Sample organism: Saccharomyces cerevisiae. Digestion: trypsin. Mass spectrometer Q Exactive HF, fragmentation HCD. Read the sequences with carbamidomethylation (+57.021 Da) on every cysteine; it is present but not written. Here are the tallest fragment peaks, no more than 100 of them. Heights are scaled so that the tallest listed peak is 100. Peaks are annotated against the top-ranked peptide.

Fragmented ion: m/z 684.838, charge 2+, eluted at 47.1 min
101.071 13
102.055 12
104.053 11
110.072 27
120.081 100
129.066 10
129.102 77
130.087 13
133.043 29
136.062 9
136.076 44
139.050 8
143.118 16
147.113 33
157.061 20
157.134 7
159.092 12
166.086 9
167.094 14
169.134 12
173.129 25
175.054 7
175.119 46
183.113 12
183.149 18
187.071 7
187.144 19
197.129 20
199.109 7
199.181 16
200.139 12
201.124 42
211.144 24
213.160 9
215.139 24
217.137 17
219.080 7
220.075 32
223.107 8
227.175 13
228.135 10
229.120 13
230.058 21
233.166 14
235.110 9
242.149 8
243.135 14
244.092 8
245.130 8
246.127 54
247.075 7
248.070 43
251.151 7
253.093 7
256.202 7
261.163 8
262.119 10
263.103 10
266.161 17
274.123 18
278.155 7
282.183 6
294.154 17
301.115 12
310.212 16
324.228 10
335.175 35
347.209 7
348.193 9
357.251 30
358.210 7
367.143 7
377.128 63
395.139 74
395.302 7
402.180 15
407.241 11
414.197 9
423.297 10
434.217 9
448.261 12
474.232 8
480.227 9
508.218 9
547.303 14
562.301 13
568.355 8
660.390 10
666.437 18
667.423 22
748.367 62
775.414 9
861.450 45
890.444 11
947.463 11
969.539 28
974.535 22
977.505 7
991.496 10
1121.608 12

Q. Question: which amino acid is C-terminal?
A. It is lysine (K).

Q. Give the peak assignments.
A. 147.113 = y1 +K, 278.155 = y2 +M, 335.175 = y3 +G, 448.261 = y4 +I, 562.301 = y5 +N, 748.367 = y7 +GE, 861.450 = y8 +L, 974.535 = y9 +L, 1121.608 = y10 +F, 248.070 = b2 +CS, 395.139 = b3 +F, 508.218 = b4 +L, 129.102 = y1-H2O, 130.087 = y1-NH3, 230.058 = b2-H2O, 377.128 = b3-H2O, 133.043 = a1, 220.075 = a2, 367.143 = a3, 480.227 = a4, 301.115 = internal GEN, 348.193 = internal SFL, 414.197 = internal LGEN, 102.055 = imm(E), 104.053 = imm(M), 120.081 = imm(F)

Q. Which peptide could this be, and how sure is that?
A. CSFLLGENIGMK
Assignment confidence: confident